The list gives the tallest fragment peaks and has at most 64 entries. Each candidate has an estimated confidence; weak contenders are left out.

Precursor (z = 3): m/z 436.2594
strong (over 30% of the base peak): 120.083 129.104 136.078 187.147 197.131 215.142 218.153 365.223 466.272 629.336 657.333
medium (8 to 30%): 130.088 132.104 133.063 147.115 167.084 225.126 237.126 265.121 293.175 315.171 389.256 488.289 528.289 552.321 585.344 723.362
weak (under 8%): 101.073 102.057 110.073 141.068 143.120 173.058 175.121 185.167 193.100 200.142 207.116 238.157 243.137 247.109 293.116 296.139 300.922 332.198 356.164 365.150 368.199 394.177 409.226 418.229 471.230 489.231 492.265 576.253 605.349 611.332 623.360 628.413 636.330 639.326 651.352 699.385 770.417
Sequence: LGTHITVPGVNAK [99%]
Precursor error: +12.1 ppm; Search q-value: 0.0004; Source protein: Protein translocase subunit SecY (secY, A0AAW9JRQ6); Protein positions: 30-42; Neutral mass: 1305.756 Da; Order not fixed by the main ion series: L1-H4, I5-T6, G9-V10
Peak labels: 218.153 (y2), 129.104 (y1-H2O), 147.115 (y1), 293.175 (y6++), 585.344 (y6), 130.088 (y1-NH3), 488.289 (y5), 315.171 (y3-NH3), 605.349 (b6-H2O), 623.360 (b6), 200.142 (y2-H2O), 110.073 (Imm-H), 409.226 (b4), 143.120 (a2), 332.198 (y3), 296.139 (internal-GTH), 368.199 (internal-PGVN)
Probable second peptide in the scan: TLEYFAK, 2+, precursor 436.24. Ions: 215.142 (b2), 365.223 (y3), 528.289 (y4), 657.333 (y5), 770.417 (y6)

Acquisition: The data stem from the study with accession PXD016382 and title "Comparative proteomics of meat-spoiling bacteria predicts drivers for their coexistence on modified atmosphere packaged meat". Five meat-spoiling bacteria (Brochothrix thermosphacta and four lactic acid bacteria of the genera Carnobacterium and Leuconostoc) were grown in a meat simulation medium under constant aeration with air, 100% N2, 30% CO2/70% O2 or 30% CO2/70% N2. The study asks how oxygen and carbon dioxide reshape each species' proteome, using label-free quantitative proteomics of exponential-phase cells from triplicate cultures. The proteins were cleaved with trypsin. Acquired on Q Exactive HF-X with HCD.